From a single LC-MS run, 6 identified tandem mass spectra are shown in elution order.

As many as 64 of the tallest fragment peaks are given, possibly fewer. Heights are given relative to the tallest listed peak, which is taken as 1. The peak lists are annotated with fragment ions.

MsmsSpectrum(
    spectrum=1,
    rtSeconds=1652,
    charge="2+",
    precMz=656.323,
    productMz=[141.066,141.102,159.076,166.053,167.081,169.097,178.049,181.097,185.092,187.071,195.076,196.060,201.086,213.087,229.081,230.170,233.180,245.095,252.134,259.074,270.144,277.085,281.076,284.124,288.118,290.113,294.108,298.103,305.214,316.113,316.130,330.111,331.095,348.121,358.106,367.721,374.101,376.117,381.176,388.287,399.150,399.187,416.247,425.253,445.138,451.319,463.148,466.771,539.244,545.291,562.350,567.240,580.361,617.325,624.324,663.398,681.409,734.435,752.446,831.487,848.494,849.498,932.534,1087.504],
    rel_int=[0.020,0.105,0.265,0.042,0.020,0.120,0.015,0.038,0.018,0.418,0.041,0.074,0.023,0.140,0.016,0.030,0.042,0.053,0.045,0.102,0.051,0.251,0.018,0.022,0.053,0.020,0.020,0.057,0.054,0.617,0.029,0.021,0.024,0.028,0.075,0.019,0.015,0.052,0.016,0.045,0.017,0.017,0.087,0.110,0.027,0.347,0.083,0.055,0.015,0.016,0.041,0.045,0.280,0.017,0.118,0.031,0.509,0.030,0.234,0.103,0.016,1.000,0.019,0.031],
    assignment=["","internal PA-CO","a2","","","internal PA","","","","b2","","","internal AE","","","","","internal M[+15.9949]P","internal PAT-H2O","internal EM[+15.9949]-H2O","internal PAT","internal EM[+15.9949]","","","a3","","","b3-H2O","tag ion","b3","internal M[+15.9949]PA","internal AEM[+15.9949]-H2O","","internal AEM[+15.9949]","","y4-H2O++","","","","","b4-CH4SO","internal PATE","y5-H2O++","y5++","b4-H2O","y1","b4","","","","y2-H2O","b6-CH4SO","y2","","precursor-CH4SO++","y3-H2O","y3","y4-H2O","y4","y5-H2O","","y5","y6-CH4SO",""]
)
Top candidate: DAEM[+15.9949]PATEK[+304.2071] (confident)
PTMs: oxidation on M4 and a TMTpro tag on K9 | Molecular formula: C48[13C]7H91N11[15N]2O21S | Monoisotopic mass: 1310.6349 Da | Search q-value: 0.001 | Protein match: Filamin-A (FLNA, P21333) | Residues: 25-33 | Protein's organism: Homo sapiens

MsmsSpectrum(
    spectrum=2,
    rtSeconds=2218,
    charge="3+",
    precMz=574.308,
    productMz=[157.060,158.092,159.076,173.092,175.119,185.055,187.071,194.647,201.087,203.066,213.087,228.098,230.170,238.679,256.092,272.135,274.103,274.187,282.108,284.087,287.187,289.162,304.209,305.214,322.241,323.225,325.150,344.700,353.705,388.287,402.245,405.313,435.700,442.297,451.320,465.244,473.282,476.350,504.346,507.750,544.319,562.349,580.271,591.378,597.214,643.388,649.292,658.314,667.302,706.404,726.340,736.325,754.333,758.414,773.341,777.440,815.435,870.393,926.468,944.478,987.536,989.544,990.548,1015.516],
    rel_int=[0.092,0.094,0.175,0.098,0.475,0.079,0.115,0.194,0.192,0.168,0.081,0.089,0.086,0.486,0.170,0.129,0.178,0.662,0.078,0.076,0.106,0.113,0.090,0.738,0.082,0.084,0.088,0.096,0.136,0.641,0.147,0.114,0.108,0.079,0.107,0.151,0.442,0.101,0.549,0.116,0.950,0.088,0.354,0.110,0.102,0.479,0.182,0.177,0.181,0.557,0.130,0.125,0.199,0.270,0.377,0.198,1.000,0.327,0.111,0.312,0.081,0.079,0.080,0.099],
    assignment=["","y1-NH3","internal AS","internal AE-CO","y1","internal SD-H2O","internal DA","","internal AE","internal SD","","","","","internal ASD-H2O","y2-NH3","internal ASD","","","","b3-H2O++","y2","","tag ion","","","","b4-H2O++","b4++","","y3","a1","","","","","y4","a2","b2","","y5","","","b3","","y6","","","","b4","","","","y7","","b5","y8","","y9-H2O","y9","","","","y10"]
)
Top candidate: K[+304.2071]ASDAEGDVAALNR (fairly confident)
PTMs: a TMTpro tag on K1 | Molecular formula: C65[13C]7H122N20[15N]2O26 | Monoisotopic mass: 1719.9076 Da | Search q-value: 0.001 | Protein match: Isoform 2 of Tropomyosin alpha-4 chain (TPM4, P67936-2) | Residues: 77-90 | Protein's organism: Homo sapiens

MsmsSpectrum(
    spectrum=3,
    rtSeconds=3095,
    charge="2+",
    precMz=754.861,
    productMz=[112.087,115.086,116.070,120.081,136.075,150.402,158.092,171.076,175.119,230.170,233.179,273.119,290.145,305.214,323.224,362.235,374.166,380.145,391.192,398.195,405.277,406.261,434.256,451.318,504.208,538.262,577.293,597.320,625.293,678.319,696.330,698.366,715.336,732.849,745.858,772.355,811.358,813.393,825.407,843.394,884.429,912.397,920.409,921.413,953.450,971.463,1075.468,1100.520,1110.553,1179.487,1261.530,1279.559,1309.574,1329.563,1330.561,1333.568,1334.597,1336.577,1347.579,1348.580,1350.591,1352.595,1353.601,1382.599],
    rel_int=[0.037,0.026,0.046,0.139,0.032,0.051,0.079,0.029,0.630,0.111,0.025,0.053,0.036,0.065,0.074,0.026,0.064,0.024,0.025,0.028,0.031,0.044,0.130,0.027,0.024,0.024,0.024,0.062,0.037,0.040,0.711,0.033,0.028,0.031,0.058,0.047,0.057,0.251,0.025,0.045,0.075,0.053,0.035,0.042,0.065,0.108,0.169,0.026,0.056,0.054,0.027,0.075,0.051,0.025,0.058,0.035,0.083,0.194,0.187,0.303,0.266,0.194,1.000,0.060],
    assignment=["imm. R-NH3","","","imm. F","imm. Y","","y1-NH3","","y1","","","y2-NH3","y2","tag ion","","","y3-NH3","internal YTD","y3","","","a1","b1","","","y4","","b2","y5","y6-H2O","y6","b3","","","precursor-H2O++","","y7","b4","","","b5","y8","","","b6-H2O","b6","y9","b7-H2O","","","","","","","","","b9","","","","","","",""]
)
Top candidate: [+304.2071]-EYTDASFTN[+0.9840]R (confident)
PTMs: a TMTpro tag on the N-terminus and deamidation on N9 | Molecular formula: C59[13C]7H98N14[15N]2O24 | Monoisotopic mass: 1507.7115 Da | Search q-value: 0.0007 | Protein match: Ceruloplasmin (CP, P00450) | Residues: 427-436 | Protein's organism: Homo sapiens

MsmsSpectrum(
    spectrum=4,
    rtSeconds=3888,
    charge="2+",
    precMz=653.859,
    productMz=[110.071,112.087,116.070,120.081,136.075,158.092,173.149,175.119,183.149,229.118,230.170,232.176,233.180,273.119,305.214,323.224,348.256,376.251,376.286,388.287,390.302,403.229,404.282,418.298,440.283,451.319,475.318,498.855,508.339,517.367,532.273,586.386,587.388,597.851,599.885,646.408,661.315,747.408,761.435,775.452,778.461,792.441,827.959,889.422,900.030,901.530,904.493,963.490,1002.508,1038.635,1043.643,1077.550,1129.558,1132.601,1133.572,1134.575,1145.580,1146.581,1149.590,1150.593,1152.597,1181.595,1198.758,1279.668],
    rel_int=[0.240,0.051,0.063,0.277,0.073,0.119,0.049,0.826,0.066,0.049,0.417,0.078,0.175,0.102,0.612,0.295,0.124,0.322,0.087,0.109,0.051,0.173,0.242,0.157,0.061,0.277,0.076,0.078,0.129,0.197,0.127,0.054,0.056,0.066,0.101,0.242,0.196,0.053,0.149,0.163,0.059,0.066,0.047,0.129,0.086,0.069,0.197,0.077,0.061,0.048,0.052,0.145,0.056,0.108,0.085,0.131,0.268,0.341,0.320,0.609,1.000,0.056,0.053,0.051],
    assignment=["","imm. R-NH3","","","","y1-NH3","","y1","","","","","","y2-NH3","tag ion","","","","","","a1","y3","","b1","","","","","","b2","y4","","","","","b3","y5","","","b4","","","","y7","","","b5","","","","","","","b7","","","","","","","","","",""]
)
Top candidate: [+304.2071]-LVEEELDR (confident)
PTMs: a TMTpro tag on the N-terminus | Molecular formula: C50[13C]7H96N12[15N]2O20 | Monoisotopic mass: 1305.7101 Da | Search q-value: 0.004 | Peptide ends: one end was not made by the enzyme

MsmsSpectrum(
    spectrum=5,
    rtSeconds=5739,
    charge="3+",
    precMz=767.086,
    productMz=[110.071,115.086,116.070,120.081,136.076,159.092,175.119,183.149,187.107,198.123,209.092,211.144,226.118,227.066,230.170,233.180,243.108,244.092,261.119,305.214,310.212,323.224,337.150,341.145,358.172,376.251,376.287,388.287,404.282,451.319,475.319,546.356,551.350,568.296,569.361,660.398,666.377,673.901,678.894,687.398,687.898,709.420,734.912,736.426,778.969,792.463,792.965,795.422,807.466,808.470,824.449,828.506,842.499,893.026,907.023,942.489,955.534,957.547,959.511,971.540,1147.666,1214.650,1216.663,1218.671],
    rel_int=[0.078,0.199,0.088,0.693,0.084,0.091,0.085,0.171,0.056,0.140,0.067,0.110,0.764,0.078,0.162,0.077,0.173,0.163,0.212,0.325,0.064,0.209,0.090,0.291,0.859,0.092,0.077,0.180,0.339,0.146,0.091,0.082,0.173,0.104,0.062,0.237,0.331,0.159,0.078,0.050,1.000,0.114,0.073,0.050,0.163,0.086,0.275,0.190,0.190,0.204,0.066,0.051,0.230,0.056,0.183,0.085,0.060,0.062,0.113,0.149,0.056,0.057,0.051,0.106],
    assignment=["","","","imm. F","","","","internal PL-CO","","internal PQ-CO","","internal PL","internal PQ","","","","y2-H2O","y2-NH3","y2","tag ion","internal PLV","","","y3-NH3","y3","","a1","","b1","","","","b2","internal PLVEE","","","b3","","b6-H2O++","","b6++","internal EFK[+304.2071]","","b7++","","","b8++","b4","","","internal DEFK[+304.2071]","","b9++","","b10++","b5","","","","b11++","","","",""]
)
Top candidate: [+304.2071]-VFDEFK[+304.2071]PLVEEPQN (confident)
PTMs: a TMTpro tag on the N-terminus and a TMTpro tag on K6 | Molecular formula: C94[13C]14H165N19[15N]4O31 | Monoisotopic mass: 2298.2393 Da | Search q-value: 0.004 | Protein match: Albumin (ALB, P02768) | Residues: 397-410 | Protein's organism: Homo sapiens | Peptide ends: one end was not made by the enzyme

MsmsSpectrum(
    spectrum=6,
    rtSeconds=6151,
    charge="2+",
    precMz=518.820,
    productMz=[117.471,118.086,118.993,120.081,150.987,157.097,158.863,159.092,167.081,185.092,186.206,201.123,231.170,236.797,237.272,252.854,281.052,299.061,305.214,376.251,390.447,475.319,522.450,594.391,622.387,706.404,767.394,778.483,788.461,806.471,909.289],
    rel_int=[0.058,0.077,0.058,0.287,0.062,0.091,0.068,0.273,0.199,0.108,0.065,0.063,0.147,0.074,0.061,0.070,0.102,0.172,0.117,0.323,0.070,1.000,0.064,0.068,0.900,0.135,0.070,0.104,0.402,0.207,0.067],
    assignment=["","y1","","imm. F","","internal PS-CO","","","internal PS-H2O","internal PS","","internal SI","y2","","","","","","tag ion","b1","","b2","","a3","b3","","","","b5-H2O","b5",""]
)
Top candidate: [+304.2071]-AVFPSIV (fairly confident)
PTMs: a TMTpro tag on the N-terminus | Molecular formula: C44[13C]7H82N8[15N]2O12 | Monoisotopic mass: 1035.6289 Da | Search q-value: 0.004 | Peptide ends: one end was not made by the enzyme

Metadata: The sample analysed here came from Homo sapiens. Peptides were generated by digestion with trypsin. Instrument: Orbitrap Exploris 480 (fragmentation by HCD).